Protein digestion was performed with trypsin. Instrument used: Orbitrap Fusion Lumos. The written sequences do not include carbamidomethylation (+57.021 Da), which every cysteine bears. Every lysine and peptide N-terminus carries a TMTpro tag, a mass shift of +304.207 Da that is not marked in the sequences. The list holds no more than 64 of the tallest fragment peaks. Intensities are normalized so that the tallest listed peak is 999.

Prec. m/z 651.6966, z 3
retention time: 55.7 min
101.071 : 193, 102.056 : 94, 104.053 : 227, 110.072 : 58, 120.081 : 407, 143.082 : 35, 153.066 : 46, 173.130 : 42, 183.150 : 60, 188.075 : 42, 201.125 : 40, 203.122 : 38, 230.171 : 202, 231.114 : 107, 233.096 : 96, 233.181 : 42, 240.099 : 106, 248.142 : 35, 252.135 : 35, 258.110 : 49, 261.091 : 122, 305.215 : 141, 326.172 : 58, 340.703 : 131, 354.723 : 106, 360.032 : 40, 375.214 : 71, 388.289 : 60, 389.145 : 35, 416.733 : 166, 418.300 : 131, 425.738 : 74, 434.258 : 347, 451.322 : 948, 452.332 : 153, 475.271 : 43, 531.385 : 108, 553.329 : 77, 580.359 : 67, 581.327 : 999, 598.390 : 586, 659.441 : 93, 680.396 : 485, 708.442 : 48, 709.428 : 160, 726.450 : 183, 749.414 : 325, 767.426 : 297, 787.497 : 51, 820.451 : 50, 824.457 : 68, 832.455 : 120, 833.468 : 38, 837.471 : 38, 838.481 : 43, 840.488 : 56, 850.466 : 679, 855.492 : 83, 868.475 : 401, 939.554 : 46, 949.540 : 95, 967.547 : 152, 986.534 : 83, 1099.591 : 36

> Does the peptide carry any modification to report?
The answer is no.

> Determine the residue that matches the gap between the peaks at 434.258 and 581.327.
The gap is 147.069, which matches phenylalanine (F), residue mass 147.068.

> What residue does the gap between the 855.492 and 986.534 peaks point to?
Peak-to-peak difference 131.042; matches methionine (M), residue mass 131.040.

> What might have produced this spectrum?
#1 EFVSTVMEQFK [secure, 99%]

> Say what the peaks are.
451.322 is y1; 598.390 is y2; 726.450 is y3; 855.492 is y4; 986.534 is y5; 434.258 is b1; 581.327 is b2; 680.396 is b3; 767.426 is b4; 868.475 is b5; 967.547 is b6; 708.442 is y3-H2O; 709.428 is y3-NH3; 749.414 is b4-H2O; 850.466 is b5-H2O; 949.540 is b6-H2O; 553.329 is a2; 939.554 is a6; 173.130 is int TV-CO; 201.125 is int TV; 233.096 is int ME-CO; 240.099 is int EQ-H2O; 258.110 is int EQ; 261.091 is int ME; 101.071 is imm(Q); 102.056 is imm(E); 104.053 is imm(M); 120.081 is imm(F); 305.215 is tag ion

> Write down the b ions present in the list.
b1, b2, b3, b4, b5 and b6.